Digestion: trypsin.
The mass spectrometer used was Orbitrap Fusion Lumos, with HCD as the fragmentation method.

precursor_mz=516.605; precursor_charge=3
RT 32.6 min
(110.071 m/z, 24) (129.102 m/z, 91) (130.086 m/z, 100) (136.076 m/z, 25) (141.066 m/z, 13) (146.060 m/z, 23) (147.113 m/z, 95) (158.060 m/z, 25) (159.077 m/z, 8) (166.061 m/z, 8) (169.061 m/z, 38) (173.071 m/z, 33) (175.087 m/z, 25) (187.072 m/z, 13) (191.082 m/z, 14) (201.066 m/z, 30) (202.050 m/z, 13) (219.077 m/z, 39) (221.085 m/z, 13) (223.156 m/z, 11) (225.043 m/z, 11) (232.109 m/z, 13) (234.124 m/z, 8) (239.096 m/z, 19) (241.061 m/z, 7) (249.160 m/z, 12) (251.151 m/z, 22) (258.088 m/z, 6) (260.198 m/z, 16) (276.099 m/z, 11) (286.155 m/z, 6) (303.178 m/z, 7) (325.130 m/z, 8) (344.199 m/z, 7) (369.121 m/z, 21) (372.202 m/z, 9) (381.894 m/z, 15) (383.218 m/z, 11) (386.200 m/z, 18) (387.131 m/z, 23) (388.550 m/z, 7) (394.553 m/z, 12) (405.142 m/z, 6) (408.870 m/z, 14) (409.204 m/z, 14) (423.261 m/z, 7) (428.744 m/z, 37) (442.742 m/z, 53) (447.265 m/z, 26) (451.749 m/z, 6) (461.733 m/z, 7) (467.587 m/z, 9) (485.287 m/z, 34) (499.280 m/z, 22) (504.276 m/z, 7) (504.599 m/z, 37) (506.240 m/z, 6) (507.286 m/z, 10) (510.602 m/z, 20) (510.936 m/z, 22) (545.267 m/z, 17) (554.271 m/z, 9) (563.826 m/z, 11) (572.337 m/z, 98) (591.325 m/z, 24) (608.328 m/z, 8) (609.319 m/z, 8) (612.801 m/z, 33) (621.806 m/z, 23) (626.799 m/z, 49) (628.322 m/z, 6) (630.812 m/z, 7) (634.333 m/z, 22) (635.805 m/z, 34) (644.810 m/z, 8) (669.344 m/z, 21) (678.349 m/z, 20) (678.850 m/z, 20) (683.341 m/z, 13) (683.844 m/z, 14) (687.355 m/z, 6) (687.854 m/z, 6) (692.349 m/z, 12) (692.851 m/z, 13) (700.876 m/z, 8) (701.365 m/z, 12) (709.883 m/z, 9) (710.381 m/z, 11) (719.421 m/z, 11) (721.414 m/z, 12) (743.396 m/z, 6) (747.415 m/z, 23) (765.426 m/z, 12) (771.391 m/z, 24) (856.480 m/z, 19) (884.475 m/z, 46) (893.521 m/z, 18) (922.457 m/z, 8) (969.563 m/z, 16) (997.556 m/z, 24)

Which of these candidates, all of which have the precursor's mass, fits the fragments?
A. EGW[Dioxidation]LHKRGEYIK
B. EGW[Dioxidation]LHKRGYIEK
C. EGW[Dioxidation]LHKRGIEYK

A fits best. b and y ions with a match: 12 for A, 10 for B and 10 for C.

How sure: 90%
Identified fragments: immonium H (110.071); y1-H2O (129.102); y1-NH3 (130.086); immonium Y (136.076); y1 (147.113); a2 (159.077); b2-H2O (169.061); b2 (187.072); y2 (260.198); y9+++ (381.894); y6++ (383.218); b3-H2O (387.131); b3 (405.142); y3 (423.261); y7++ (447.265); b7-NH3++ (461.733); internal RGEY (506.240); y8-NH3++ (507.286); precursor-H2O+++ (510.602); precursor-H2O+++ M+1 (510.936); b9-H2O++ (554.271); y9-NH3++ (563.826); y9++ (572.337); b10-H2O++ (635.805); b10++ (644.810); b11-H2O++ (692.349); b11-H2O++ M+1 (692.851); y11-H2O++ (700.876); y11-NH3++ (701.365); y11++ (709.883); y11++ M+1 (710.381); y6-H2O (747.415); y6 (765.426); y7 (893.521); b7-NH3 (922.457)